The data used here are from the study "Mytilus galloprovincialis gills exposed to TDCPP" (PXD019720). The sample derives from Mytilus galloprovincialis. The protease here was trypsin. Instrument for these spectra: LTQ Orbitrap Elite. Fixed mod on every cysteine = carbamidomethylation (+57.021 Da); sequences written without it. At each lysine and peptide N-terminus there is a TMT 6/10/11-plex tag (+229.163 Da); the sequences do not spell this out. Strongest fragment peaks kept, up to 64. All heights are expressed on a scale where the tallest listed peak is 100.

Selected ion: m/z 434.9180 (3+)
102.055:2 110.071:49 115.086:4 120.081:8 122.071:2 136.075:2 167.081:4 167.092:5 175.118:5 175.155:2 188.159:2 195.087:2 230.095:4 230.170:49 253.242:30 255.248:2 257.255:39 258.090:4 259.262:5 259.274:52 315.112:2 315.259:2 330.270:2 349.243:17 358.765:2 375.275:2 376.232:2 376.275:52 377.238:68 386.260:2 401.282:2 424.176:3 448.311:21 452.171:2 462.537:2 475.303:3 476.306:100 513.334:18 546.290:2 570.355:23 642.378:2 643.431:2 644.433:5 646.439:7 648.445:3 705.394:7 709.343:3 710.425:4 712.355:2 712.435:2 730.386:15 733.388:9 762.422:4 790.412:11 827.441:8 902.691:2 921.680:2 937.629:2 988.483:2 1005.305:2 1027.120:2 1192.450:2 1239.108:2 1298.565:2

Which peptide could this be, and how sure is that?
FVPCGHK
Confidence: firm, 99%
Also possible: none

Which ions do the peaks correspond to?
imm(H) (110.071), imm(F) (120.081), int(GH-CO) (167.092), int(GH) (195.087), int(PC-CO) (230.095), tag ion (230.170), int(PC) (258.090), int(PCG) (315.112), a(1) (349.243), y(1) (376.275), b(1) (377.238), a(2) (448.311), int(PCGH) (452.171), b(2) (476.306), y(2) (513.334), y(3) (570.355), a(4) (705.394), y(4) (730.386), b(4) (733.388), b(5) (790.412), y(5) (827.441)

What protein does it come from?
RING-type E3 ubiquitin transferase (MGAL_10B066650, A0A8B6ES16), residues 813 to 819; number of other genes with the same peptide: 1.

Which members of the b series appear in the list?
b1, b2, b4 and b5.